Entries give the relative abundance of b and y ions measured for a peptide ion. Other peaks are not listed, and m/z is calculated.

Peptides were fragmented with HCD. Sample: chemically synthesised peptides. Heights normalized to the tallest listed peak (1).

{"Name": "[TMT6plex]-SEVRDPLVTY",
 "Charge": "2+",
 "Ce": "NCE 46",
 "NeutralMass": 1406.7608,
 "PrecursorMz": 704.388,
 "productMz": [446.245, 408.724, 545.313, 182.081, 317.202, 283.129, 513.793, 816.441, 701.414, 962.531, 457.251, 563.327, 1026.578, 1091.573],
 "height": [1.00, 0.56, 0.56, 0.31, 0.21, 0.17, 0.13, 0.13, 0.10, 0.10, 0.08, 0.08, 0.08, 0.02],
 "label": ["b2", "b5 2+", "b3", "y1", "b1", "y2", "b7 2+", "b5", "b4", "y8", "b6 2+", "b8 2+", "b7", "y9"]}

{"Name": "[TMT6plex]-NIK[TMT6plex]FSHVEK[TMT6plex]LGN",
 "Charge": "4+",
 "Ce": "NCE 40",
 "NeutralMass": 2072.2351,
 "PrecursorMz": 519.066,
 "productMz": [524.831, 593.361, 481.315, 407.781, 395.910, 471.947, 789.467, 660.424, 888.535, 133.061, 344.213, 428.932, 190.082],
 "height": [1.00, 0.56, 0.27, 0.22, 0.19, 0.16, 0.16, 0.14, 0.08, 0.06, 0.06, 0.06, 0.03],
 "label": ["b5 2+", "b6 2+", "b4 2+", "b3 2+", "b6 3+", "b8 3+", "y5", "y4", "y6", "y1", "b1", "b7 3+", "y2"]}

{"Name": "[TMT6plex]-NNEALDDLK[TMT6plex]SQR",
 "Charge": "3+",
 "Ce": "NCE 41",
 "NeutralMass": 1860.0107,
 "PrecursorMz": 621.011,
 "productMz": [430.779, 587.299, 488.293, 658.336, 1001.474, 175.119, 886.447, 458.256, 843.957, 344.213, 771.420, 860.552, 637.867, 736.411, 390.210, 1090.605, 759.410, 975.578, 1203.689, 1274.727, 303.178, 1114.558, 779.927, 545.806, 602.348, 747.467, 374.237, 1403.769, 1517.812],
 "height": [1.00, 0.77, 0.72, 0.69, 0.57, 0.50, 0.42, 0.40, 0.31, 0.29, 0.20, 0.19, 0.18, 0.17, 0.16, 0.14, 0.12, 0.12, 0.11, 0.11, 0.10, 0.10, 0.07, 0.06, 0.06, 0.06, 0.05, 0.04, 0.04],
 "label": ["y5 2+", "b3", "y6 2+", "b4", "b7", "y1", "b6", "b2", "b11 2+", "b1", "b5", "y5", "y9 2+", "b9 2+", "y3", "y7", "y11 2+", "y6", "y8", "y9", "y2", "b8", "b10 2+", "y7 2+", "y8 2+", "y4", "y4 2+", "y10", "y11"]}

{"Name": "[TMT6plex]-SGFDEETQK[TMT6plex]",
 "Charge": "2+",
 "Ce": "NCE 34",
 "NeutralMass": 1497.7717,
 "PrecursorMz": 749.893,
 "productMz": [636.319, 376.276, 863.467, 605.382, 317.202, 504.334, 765.362, 894.404, 734.425, 521.292, 374.224, 978.494, 1123.510, 995.452, 1182.584],
 "height": [1.00, 0.60, 0.55, 0.38, 0.34, 0.26, 0.25, 0.25, 0.24, 0.20, 0.16, 0.12, 0.12, 0.10, 0.10],
 "label": ["b4", "y1", "y5", "y3", "b1", "y2", "b5", "b6", "y4", "b3", "b2", "y6", "b8", "b7", "y8"]}

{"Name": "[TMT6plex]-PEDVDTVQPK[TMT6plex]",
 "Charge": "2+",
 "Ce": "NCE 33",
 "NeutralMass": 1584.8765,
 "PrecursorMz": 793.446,
 "productMz": [473.328, 571.292, 785.388, 1113.562, 801.503, 601.387, 456.266, 985.504, 1015.599, 886.436, 376.276, 670.361, 916.530, 700.456, 1130.625],
 "height": [1.00, 0.45, 0.33, 0.24, 0.22, 0.16, 0.12, 0.12, 0.11, 0.10, 0.08, 0.07, 0.06, 0.05, 0.03],
 "label": ["y2", "b3", "b5", "b8", "y5", "y3", "b2", "b7", "y7", "b6", "y1", "b4", "y6", "y4", "y8"]}

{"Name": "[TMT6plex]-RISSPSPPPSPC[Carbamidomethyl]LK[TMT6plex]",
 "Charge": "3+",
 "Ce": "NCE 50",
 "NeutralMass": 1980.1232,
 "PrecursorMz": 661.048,
 "productMz": [376.276, 746.443, 489.360, 649.390, 386.271, 337.213, 673.419, 833.475, 857.504, 373.725, 930.528, 429.256, 193.639, 770.472, 477.782, 586.387, 293.697, 385.740, 514.294, 325.199, 499.355, 1027.581, 526.309],
 "height": [1.00, 0.73, 0.66, 0.63, 0.38, 0.33, 0.32, 0.26, 0.22, 0.21, 0.20, 0.19, 0.17, 0.14, 0.12, 0.12, 0.11, 0.10, 0.09, 0.05, 0.05, 0.05, 0.04],
 "label": ["y1", "y4", "y2", "y3", "b1", "b4 2+", "b4", "y5", "b6", "y4 2+", "y6", "b6 2+", "b1 2+", "b5", "b7 2+", "b3", "b3 2+", "b5 2+", "y7 2+", "y3 2+", "b2", "y7", "b8 2+"]}

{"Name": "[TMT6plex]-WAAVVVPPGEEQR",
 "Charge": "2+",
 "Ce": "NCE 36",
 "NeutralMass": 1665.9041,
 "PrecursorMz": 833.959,
 "productMz": [812.390, 657.392, 558.324, 756.461, 416.250, 487.287, 303.178, 855.529, 1251.669, 1010.527, 175.119, 911.458, 1180.632, 1109.595, 432.220, 715.337, 618.284, 561.263, 406.698],
 "height": [1.00, 0.99, 0.92, 0.89, 0.61, 0.61, 0.45, 0.43, 0.40, 0.35, 0.29, 0.29, 0.28, 0.21, 0.18, 0.14, 0.07, 0.02, 0.01],
 "label": ["y7", "b4", "b3", "b5", "b1", "b2", "y2", "b6", "y12", "y9", "y1", "y8", "y11", "y10", "y3", "y6", "y5", "y4", "y7 2+"]}

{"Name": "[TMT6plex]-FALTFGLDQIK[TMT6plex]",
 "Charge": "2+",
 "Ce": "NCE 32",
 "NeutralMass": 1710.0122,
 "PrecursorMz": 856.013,
 "productMz": [617.418, 376.276, 448.276, 561.360, 377.239, 662.407, 902.551, 1094.608, 1049.619, 1150.667, 732.445, 489.360, 809.476, 866.497, 1263.751, 1334.788, 1335.751, 979.581, 1222.667, 845.529],
 "height": [1.00, 0.92, 0.83, 0.75, 0.67, 0.58, 0.58, 0.58, 0.42, 0.42, 0.33, 0.25, 0.25, 0.25, 0.25, 0.25, 0.25, 0.17, 0.17, 0.08],
 "label": ["y3", "y1", "b2", "b3", "b1", "b4", "y6", "b8", "y7", "y8", "y4", "y2", "b5", "b6", "y9", "y10", "b10", "b7", "b9", "y5"]}

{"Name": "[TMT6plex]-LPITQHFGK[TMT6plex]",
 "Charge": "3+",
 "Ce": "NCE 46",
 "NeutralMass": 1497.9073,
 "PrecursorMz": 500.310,
 "productMz": [343.254, 433.297, 580.366, 553.391, 440.307, 654.439, 376.276, 782.497, 717.424, 359.216, 423.245],
 "height": [1.00, 0.51, 0.42, 0.28, 0.17, 0.13, 0.11, 0.06, 0.05, 0.02, 0.02],
 "label": ["b1", "y2", "y3", "b3", "b2", "b4", "y1", "b5", "y4", "y4 2+", "y5 2+"]}

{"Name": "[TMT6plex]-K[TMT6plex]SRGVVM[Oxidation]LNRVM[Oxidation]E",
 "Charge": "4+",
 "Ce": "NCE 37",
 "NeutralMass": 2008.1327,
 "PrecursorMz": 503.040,
 "productMz": [487.299, 411.590, 148.060, 362.578, 543.363, 664.308, 277.525, 295.096, 329.555, 449.285, 493.829, 539.333, 777.392, 296.532, 616.881],
 "height": [1.00, 0.06, 0.05, 0.04, 0.03, 0.03, 0.02, 0.02, 0.02, 0.02, 0.02, 0.02, 0.02, 0.01, 0.01],
 "label": ["b9 3+", "b7 3+", "y1", "b6 3+", "b6 2+", "y5", "b3 3+", "y2", "b5 3+", "b8 3+", "b5 2+", "b10 3+", "y6", "b4 3+", "b7 2+"]}

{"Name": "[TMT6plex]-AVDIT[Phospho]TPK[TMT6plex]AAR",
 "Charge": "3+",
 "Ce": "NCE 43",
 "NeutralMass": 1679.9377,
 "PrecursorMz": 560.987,
 "productMz": [515.303, 175.119, 301.207, 386.256, 400.276, 771.504, 436.779, 628.387, 317.193, 246.156, 872.552],
 "height": [1.00, 0.54, 0.35, 0.33, 0.24, 0.11, 0.10, 0.10, 0.06, 0.05, 0.02],
 "label": ["b3", "y1", "b1", "y5 2+", "b2", "y5", "y6 2+", "b4", "y3", "y2", "y6"]}

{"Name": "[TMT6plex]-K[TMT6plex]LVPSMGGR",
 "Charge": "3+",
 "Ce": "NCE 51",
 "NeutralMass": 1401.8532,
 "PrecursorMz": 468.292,
 "productMz": [175.119, 294.218, 350.760, 604.287, 587.428, 400.294, 507.234, 289.162, 420.202, 254.121, 816.440, 232.140, 700.512, 703.356, 492.336],
 "height": [1.00, 0.93, 0.49, 0.47, 0.30, 0.29, 0.20, 0.15, 0.12, 0.07, 0.07, 0.06, 0.05, 0.04, 0.03],
 "label": ["y1", "b1 2+", "b2 2+", "y6", "b1", "b3 2+", "y5", "y3", "y4", "y5 2+", "y8", "y2", "b2", "y7", "b5 2+"]}

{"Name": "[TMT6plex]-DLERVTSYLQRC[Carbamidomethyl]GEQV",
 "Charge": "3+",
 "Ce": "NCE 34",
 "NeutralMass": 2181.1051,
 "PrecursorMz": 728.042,
 "productMz": [345.197, 372.216, 597.322, 458.281, 587.324, 653.864, 717.893, 919.465, 515.790, 989.483, 1340.626, 118.086, 798.402, 748.341, 1152.547, 1239.579, 472.274, 246.145, 1439.695, 1306.720, 421.750],
 "height": [1.00, 0.51, 0.50, 0.49, 0.47, 0.36, 0.33, 0.26, 0.18, 0.17, 0.15, 0.13, 0.12, 0.10, 0.10, 0.09, 0.07, 0.06, 0.06, 0.04, 0.03],
 "label": ["b1", "b4 2+", "b8 2+", "b2", "b3", "b9 2+", "b10 2+", "y15 2+", "b7 2+", "y8", "y11", "y1", "y13 2+", "y6", "y9", "y10", "b6 2+", "y2", "y12", "b9", "b5 2+"]}

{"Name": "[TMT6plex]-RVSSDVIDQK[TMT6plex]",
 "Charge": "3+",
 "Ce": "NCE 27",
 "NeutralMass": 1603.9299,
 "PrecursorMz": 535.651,
 "productMz": [387.719, 551.309, 504.334, 493.795, 619.361, 437.253, 831.514, 376.276, 615.338, 732.445, 873.499, 310.184, 252.671, 366.726, 774.431, 986.583],
 "height": [1.00, 0.99, 0.50, 0.43, 0.43, 0.22, 0.22, 0.19, 0.14, 0.09, 0.09, 0.04, 0.03, 0.03, 0.03, 0.02],
 "label": ["b5 2+", "b8 2+", "y2", "b7 2+", "y3", "b6 2+", "y5", "y1", "b9 2+", "y4", "b6", "y3 2+", "y2 2+", "y4 2+", "b5", "b7"]}